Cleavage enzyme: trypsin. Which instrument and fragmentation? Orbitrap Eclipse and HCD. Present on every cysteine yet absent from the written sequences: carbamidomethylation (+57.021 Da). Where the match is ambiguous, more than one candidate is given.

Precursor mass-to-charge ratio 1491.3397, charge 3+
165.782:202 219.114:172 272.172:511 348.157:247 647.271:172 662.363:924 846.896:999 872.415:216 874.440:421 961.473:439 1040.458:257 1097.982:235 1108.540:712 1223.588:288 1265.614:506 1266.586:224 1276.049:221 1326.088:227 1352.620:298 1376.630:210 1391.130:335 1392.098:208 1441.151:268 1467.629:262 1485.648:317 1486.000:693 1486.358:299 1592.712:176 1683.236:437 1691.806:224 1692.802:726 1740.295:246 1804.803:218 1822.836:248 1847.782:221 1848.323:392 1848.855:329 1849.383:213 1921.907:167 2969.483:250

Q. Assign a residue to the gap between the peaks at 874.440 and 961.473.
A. The gap is 87.033, which matches serine (S), residue mass 87.032.

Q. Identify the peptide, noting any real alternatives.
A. FAESTEISELSHNFVMVNLEDEEEPKDEDFSPDGGYIPR [99%]

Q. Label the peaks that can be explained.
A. y_2 = 272.172 | y_6 = 662.363 | y_8 = 874.440 | y_9 = 961.473 | y_10 = 1108.540 | y_11 = 1223.588 | y_12 = 1352.620 | y_13 = 1467.629 | y_15 = 1692.802 | y_15^2 = 846.896 | y_18^2 = 1040.458 | y_19^2 = 1097.982 | y_22^2 = 1276.049 | y_24^2 = 1391.130 | y_29^2 = 1683.236 | b_2 = 219.114 | b_3 = 348.157 | b_14 = 1592.712 | b_15 = 1691.806 | b_16 = 1822.836 | b_17 = 1921.907 | b_23^2 = 1326.088 | b_32^2 = 1848.323 | b_6-H2O = 647.271 | b_16-H2O = 1804.803 | parent-NH3^3 = 1485.648

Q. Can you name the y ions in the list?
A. y2, y6, y8, y9, y10, y11, y12, y13, y15, y18, y19, y22, y24 and y29.